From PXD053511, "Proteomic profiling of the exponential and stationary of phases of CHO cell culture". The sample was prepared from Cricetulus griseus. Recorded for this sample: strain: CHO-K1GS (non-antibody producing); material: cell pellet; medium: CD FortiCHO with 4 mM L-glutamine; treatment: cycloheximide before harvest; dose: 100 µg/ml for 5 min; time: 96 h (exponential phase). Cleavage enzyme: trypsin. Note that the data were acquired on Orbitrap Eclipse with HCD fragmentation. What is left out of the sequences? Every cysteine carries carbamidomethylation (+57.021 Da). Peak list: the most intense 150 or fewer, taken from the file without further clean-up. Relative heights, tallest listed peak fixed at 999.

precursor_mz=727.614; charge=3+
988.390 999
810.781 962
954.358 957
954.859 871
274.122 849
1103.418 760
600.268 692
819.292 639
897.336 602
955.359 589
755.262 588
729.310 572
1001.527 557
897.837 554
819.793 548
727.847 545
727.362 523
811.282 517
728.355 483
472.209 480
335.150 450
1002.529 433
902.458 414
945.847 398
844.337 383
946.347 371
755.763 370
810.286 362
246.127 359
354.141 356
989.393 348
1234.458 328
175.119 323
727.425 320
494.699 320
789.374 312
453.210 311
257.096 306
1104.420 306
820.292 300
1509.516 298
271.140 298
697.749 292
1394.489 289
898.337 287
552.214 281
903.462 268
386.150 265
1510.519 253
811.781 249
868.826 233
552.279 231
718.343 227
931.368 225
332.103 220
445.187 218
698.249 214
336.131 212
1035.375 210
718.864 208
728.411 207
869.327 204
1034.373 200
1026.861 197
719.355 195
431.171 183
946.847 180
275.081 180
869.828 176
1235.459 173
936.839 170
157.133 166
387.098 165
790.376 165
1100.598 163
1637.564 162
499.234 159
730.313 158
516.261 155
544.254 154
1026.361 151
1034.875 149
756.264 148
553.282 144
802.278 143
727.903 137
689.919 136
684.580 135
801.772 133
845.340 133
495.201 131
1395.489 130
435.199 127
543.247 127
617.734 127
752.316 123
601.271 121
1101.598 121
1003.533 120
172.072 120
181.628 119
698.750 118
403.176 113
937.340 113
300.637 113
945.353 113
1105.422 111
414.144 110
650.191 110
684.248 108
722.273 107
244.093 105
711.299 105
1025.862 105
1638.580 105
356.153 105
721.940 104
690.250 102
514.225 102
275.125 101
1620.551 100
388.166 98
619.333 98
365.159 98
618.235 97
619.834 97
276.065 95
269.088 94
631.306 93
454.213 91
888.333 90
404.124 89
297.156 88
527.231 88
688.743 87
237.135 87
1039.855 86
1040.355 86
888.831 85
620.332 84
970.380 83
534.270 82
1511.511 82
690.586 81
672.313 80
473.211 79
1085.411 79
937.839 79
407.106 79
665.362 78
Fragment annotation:
  172.072 internal-NG
  175.119 y1
  244.093 internal-QD
  246.127 a2
  271.140 internal-NGV
  274.122 b2
  275.081 internal-CN
  275.125 b2 iso1
  276.065 internal-DC
  300.637 y5^2
  332.103 internal-CNG
  335.150 y2
  356.153 y6-H2O^2
  365.159 y6^2
  388.166 b3
  404.124 internal-QDC
  407.106 internal-DCM
  431.171 internal-CNGV
  445.187 b4
  472.209 y3
  473.211 y3 iso1
  494.699 y9^2
  495.201 y9^2 iso1
  516.261 a5
  527.231 b5-NH3
  543.247 y4
  544.254 b5
  552.214 y10^2
  600.268 y5
  601.271 y5 iso1
  617.734 y11^2
  618.235 y11^2 iso1
  672.313 b6
  688.743 y12-H2O^2
  689.919 y18^3
  690.250 y18^3 iso1
  690.586 y18^3 iso2
  697.749 y12^2
  698.249 y12^2 iso1
  698.750 y12^2 iso2
  711.299 y6-H2O
  721.940 p-NH3^3
  722.273 p-NH3^3 iso1
  729.310 y6
  730.313 y6 iso1
  755.262 y13^2
  755.763 y13^2 iso1
  756.264 y13^2 iso2
  810.286 y14-H2O^2
  810.781 y14-NH3^2
  811.282 y14-NH3^2 iso1
  811.781 y14-NH3^2 iso2
  819.292 y14^2
  819.793 y14^2 iso1
  820.292 y14^2 iso2
  844.337 y7
  845.340 y7 iso1
  868.826 y15^2
  869.327 y15^2 iso1
  869.828 y15^2 iso2
  888.333 y16-H2O^2
  888.831 y16-H2O^2 iso1
  897.336 y16^2
  897.837 y16^2 iso1
  898.337 y16^2 iso2
  931.368 y8
  945.353 y17-H2O^2
  945.847 y17-NH3^2
  946.347 y17-NH3^2 iso1
  946.847 y17-NH3^2 iso2
  954.358 y17^2
  954.859 y17^2 iso1
  955.359 y17^2 iso2
  970.380 y9-H2O
  988.390 y9
  989.393 y9 iso1
  1025.862 y18-NH3^2
  1026.361 y18-NH3^2 iso1
  1026.861 y18-NH3^2 iso2
  1034.373 y18^2
  1034.875 y18^2 iso1
  1035.375 y18^2 iso2
  1085.411 y10-H2O
  1103.418 y10
  1104.420 y10 iso1
  1105.422 y10 iso2
  1234.458 y11
  1235.459 y11 iso1
  1394.489 y12
  1395.489 y12 iso1
  1509.516 y13
  1510.519 y13 iso1
  1511.511 y13 iso2
  1637.564 y14
  1638.580 y14 iso1
Match: LCNGVQDCMDGSDEGAHCR
Conf.: 0.99
PTMs: only the fixed ones; Chemical formula: C81H129N29O34S4; Calculated mass: 2179.8140 Da; Explained intensity: 71%; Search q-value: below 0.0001; Order not fixed by the main ion series: none